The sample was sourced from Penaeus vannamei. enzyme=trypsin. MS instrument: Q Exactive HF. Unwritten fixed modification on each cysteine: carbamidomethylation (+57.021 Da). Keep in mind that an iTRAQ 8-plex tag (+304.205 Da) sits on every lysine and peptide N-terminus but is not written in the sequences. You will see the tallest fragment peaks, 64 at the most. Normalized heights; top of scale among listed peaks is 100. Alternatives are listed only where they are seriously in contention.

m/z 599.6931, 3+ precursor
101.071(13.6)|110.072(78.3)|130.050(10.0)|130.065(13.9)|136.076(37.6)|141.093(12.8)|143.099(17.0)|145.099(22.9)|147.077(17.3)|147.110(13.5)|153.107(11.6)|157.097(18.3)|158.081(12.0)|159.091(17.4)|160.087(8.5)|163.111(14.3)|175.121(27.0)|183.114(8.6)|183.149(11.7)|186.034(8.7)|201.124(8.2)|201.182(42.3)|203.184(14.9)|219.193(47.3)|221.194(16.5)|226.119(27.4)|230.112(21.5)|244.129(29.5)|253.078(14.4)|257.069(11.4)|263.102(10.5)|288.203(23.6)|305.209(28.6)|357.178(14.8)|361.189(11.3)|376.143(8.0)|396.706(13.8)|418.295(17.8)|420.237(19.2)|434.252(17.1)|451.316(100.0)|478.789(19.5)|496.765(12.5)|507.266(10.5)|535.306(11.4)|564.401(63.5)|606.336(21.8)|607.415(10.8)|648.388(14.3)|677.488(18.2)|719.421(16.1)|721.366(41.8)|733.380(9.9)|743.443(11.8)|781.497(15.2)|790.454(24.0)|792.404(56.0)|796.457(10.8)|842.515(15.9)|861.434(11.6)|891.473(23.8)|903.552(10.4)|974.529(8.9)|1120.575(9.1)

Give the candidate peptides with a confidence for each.
1. DSVDAVTQILK	99%

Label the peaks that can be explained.
451.316 -> y1; 564.401 -> y2; 677.488 -> y3; 420.237 -> b1; 507.266 -> b2; 606.336 -> b3; 721.366 -> b4; 792.404 -> b5; 891.473 -> b6; 1120.575 -> b8; 101.071 -> imm Q

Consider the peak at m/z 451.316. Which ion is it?
It is y1 at m/z 451.316: the last residue (K), charge 1+.

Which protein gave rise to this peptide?
Androgen-induced proliferation inhibitor (C7M84_014134, A0A3R7Q3R4), residues 573 to 583.